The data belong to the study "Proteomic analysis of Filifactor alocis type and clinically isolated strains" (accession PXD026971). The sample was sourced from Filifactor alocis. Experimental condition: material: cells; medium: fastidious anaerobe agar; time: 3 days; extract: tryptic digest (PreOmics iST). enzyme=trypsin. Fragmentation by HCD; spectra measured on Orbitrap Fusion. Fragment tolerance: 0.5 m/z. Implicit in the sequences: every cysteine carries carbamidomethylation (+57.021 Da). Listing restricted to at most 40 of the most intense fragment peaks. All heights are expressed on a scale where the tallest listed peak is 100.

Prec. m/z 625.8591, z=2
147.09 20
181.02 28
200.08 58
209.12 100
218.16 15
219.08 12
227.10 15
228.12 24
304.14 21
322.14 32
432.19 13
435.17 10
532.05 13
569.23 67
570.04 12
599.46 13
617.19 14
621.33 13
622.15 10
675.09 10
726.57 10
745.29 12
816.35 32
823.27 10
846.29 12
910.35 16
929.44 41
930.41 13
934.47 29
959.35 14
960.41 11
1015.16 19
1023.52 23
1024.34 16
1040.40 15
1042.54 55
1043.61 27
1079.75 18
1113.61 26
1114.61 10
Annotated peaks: 147.09 y1, 218.16 y2, 745.29 y7, 816.35 y8, 929.44 y9, 1042.54 y10, 1113.61 y11, 209.12 b2, 322.14 b3, 435.17 b4, 621.33 b6, 432.19 b8++, 934.47 b9, 200.08 y2-H2O, 304.14 b3-H2O, 181.02 a2, 930.41 y9 isotope, 1043.61 y10 isotope, 1114.61 y11 isotope
Best match: HAIIADIEAVAK
How sure: secure, 99%
Other possibilities: none found
PTMs: none
Formula: C56H95N15O17
Calculated mass: 1249.7030 Da
Share of listed intensity explained: 61%
Organism: Filifactor alocis
Residues the ladder does not order: I7-E8